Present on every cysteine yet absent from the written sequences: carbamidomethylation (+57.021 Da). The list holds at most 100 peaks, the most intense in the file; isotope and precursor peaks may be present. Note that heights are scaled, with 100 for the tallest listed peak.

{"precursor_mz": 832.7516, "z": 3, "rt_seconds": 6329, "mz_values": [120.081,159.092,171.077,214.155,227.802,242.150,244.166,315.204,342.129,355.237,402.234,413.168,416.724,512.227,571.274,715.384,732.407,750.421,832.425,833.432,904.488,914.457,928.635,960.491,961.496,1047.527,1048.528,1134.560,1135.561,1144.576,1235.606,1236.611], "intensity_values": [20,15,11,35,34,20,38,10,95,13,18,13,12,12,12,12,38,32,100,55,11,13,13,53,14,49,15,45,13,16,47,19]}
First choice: QLIFTFPEDAVTSSGAPFWSAPK
Certainty: 99%
Chemical formula: C118H170N26O34; Error: -1.7 ppm; Share of listed intensity explained: 70%; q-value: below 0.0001; From protein: E1 ubiquitin-activating enzyme (LOC101245462, A0A3Q7GMH0); Protein positions: 759-781; Stretches of unproven order: Q1-L2, F4-F6, P7-V11, G15-A16, P17-W19, P22-K23
Peak assignments: 120.081 = immonium F | 159.092 = immonium W | 214.155 = a2 | 242.150 = b2 | 244.166 = y2 | 315.204 = y3 | 342.129 = int(PED) | 355.237 = b3 | 402.234 = y4 | 413.168 = int(PEDA) | 416.724 = y7(2+) | 732.407 = b6-H2O | 750.421 = b6 | 960.491 = y9 | 961.496 = y9+i | 1047.527 = y10 | 1048.528 = y10+i | 1134.560 = y11 | 1135.561 = y11+i | 1144.576 = b10-H2O | 1235.606 = y12 | 1236.611 = y12+i

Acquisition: The sample was sourced from Solanum lycopersicum. Sample details: strain: Micro-Tom; material: stamens from 10 mm floral buds. The digest was prepared with trypsin. Instrument = Q Exactive.